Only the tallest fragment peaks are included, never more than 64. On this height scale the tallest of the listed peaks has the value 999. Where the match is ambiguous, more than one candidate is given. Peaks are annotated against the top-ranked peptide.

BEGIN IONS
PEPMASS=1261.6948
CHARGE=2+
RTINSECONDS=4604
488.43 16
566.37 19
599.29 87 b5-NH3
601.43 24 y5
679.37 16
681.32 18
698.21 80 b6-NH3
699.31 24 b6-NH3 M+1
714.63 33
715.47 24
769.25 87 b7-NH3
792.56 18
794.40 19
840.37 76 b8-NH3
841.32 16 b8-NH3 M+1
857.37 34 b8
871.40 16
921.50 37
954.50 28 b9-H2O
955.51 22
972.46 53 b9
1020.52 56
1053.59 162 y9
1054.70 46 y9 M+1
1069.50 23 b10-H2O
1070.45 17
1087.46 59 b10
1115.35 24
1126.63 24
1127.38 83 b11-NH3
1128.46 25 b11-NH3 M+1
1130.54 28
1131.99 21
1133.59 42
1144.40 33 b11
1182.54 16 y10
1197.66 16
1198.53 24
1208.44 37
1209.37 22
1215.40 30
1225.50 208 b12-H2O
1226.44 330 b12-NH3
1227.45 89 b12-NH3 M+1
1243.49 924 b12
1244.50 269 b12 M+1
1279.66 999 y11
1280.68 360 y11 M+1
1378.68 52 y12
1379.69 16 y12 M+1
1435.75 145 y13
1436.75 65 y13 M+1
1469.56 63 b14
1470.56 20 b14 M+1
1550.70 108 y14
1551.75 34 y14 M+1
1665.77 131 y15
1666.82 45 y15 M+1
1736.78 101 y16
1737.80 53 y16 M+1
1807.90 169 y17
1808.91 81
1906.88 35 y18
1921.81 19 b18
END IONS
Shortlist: {"QLINFVAADDGVPEPEIIIEVLK": "99%"}
PTMs: none
Calculated monoisotopic mass: 2521.3680 Da
Precursor neutral mass: 2521.375 Da

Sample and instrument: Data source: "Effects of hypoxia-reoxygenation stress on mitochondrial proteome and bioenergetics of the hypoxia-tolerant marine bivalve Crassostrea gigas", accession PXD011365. The sample under study is from Magallana gigas. Sample conditions: material: gill mitochondria. The digestion used trypsin. Fragmentation = CID. Fragments were measured at unit resolution, so match them within 0.5 m/z.